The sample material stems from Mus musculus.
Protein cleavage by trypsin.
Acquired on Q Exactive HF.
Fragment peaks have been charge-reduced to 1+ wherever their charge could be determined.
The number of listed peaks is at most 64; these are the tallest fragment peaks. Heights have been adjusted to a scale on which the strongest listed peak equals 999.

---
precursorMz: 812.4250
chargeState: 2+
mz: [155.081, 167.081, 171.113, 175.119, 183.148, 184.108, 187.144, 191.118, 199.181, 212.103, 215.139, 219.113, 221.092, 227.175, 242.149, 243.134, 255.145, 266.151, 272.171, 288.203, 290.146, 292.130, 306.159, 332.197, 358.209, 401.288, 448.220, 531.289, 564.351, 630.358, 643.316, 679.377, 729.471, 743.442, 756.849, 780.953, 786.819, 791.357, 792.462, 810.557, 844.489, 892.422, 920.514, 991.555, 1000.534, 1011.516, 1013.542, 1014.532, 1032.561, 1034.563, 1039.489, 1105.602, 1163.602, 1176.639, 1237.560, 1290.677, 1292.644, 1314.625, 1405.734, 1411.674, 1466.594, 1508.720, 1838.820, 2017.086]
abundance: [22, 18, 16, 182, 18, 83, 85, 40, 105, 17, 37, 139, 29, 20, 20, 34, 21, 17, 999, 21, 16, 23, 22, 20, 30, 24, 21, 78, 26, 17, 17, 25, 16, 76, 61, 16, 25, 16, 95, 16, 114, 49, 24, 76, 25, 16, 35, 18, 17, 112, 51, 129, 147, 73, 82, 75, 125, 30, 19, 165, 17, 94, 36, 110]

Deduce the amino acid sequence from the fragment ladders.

Taking the precursor at m/z 812.4250 with its charge of 2+, we get a neutral mass of 1622.835 Da.

The y ladder begins at 19.018 (water plus a proton) and is read from the C-terminus:
y1 175.119: +156.101 = R
y2 288.203: +113.084 = L/I
y3 401.288: +113.085 = L/I
y4 564.351: +163.063 = Y
y5 679.377: +115.026 = D
y6 792.462: +113.085 = L/I
y7 920.514: +128.052 = Q
y8 1034.563: +114.049 = N
y9 1163.602: +129.039 = E
y10 1292.644: +129.042 = E
y11 1405.734: +113.090 = L/I
Step from the last y ion to MH+: 218.11 = a mass that would fit A + F

The b ions, taken from the N-terminus, build up from a proton (1.007):
b2 219.113: +218.106 = a mass that would fit A + F
b3 332.197: +113.084 = L/I

Result: (218.106 Da)LEENQLDYLLR, incomplete where a mass is shown. Read L as L or I.

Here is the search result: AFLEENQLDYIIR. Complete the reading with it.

The gap of 218.106 is AF, calculated 218.106.
Total: 1622.830 Da calculated, 1622.835 Da from the precursor.

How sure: 99%
Explained peaks: y1 175.119, a2 191.118, b2 219.113, y2 288.203, b3 332.197, y3 401.288, y4 564.351, y5 679.377, y6 792.462, y7 920.514, y8 1034.563, y9 1163.602, y10 1292.644, y11 1405.734